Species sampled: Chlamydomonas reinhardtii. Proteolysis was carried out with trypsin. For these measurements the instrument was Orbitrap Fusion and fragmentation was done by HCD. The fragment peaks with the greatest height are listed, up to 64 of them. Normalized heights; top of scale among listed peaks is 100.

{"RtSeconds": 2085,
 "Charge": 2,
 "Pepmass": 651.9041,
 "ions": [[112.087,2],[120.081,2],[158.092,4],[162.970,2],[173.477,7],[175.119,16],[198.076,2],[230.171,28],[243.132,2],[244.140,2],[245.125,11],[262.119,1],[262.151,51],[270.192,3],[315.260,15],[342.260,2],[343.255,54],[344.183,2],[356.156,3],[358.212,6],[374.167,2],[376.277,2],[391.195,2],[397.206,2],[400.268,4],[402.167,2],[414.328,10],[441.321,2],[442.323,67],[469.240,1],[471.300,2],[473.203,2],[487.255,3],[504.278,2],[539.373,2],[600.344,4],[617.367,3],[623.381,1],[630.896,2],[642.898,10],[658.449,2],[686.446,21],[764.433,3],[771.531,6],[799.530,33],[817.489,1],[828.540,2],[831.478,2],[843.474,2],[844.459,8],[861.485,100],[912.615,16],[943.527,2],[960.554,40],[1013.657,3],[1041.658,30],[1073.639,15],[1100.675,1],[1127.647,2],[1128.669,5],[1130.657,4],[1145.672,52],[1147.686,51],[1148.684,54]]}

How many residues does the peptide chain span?
Residue count: 9.

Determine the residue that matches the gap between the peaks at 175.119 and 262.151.
Subtraction gives 87.032, which matches the residue mass of serine (S) (87.032).

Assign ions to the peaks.
y1 at 175.119, y2 at 262.151, y3 at 391.195, y4 at 504.278, y5 at 617.367, y6 at 764.433, y7 at 861.485, y8 at 960.554, b1 at 343.255, b2 at 442.323, b3 at 539.373, b4 at 686.446, b5 at 799.530, b6 at 912.615, b7 at 1041.658, y1-NH3 at 158.092, y2-H2O at 244.140, y2-NH3 at 245.125, y3-NH3 at 374.167, y4-NH3 at 487.255, y7-H2O at 843.474, y7-NH3 at 844.459, y8-NH3 at 943.527, a1 at 315.260, a2 at 414.328, a4 at 658.449, a5 at 771.531, a7 at 1013.657, prec-H2O++ at 642.898, internal-PFL at 358.212, internal-PFLL at 471.300, internal-PFLLE at 600.344, immonium R-NH3 at 112.087, immonium F at 120.081, intact tag at 230.171

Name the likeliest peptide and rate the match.
(tmt)-LVPFLLESR
ID confidence: 99%

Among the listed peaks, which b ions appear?
b1, b2, b3, b4, b5, b6 and b7.

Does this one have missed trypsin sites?
The peptide contains none.